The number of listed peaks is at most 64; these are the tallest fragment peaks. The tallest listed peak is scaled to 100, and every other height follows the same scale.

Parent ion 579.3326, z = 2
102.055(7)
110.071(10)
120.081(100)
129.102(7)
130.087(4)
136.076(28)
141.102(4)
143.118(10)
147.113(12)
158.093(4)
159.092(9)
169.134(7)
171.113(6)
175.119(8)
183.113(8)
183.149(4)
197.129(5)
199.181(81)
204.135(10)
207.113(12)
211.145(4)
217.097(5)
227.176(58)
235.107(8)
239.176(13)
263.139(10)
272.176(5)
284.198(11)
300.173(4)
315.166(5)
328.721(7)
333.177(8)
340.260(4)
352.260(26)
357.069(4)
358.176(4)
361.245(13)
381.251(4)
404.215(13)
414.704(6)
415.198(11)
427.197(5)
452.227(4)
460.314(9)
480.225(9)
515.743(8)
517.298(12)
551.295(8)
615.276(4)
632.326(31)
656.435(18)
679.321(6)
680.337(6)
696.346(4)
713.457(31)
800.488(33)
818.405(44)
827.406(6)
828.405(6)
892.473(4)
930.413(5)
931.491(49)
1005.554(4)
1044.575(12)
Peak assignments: 147.113 is y1, 361.245 is y3, 460.314 is y4, 656.435 is y6, 328.721 is y6^2, 713.457 is y7, 800.488 is y8, 358.176 is b3, 129.102 is y1-H2O, 130.087 is y1-NH3, 427.197 is b4-H2O, 680.337 is b7-H2O, 183.113 is a2, 120.081 is Imm-F
Shortlist:
1. (-17.03)-QVFSGPVVTLK - 99%
PTMs: cyclisation to pyroglutamate on the N-terminus | Elemental formula: C55H88N12O15 | Calculated monoisotopic mass: 1156.6492 Da | Precursor error: +1.2 ppm | Matched intensity: 29% | Backbone bonds with an ion: 6 of 10 | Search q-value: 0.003 | Order not shown by the fragments: Q1-F3, P6-V7, T9-L10

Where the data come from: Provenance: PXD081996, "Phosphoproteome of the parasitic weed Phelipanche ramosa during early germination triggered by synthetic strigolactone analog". Sample details: organism: Phelipanche ramosa; material: seeds. Enzyme: trypsin. Mass spectrometer Orbitrap Exploris 240, fragmentation HCD.